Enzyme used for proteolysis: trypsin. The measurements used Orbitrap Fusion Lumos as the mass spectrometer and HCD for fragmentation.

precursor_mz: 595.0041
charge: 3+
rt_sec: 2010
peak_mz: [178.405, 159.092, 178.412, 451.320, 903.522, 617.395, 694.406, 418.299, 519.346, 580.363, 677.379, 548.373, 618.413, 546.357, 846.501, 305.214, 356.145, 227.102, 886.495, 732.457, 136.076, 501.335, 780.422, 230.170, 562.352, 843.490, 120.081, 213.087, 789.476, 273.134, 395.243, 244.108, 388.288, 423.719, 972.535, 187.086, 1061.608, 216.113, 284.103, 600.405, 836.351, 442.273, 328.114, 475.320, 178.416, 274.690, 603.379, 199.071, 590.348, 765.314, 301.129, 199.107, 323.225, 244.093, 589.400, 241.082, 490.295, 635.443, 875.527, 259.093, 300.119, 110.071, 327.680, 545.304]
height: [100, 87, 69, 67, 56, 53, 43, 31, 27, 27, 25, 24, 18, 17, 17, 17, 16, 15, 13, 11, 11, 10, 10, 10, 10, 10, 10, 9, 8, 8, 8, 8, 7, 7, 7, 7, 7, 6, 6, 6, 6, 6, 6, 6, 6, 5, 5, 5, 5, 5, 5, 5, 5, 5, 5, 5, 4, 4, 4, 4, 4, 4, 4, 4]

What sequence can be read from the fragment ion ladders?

The precursor has m/z 595.0041 and charge 3+, which gives a neutral mass of 1781.990 Da.

y series, reading in from the C-terminus, initial value water plus a proton (19.018):
y1 451.320: +432.302 = K(+304.21)
y2 580.363: +129.043 = E
y3 694.406: +114.043 = N
MH+ exceeds the last y ion by 1088.59, corresponding to residues left unassigned

b ladder, read from the N-terminal end, beginning with a proton (1.007):
b1 418.299: +417.292 = L/I with the terminal +304.21
b2 519.346: +101.047 = T
b3 618.413: +99.067 = V
b4 732.457: +114.044 = N
b5 789.476: +57.019 = G
b6 846.501: +57.025 = G
b7 903.522: +57.021 = G

The complement of y 694.406 lies 186.08 from b 903.522: W

Assigned peptide (tmtpro)-LTVNGGGWNEK(tmtpro), theoretical mass 1781.992 Da. The ladders do not distinguish L from I.

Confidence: 99%
Assigned peaks:
159.092	immonium W
451.320	y1
903.522	b7
694.406	y3
418.299	b1
519.346	b2
580.363	y2
677.379	y3-NH3
618.413	b3
846.501	b6
305.214	intact tag
886.495	b7-NH3
732.457	b4
501.335	b2-H2O
562.352	y2-H2O
789.476	b5
273.134	int. WN-CO
244.108	int. GW
216.113	int. GW-CO
600.405	b3-H2O
301.129	int. WN
244.093	int. NE
875.527	a7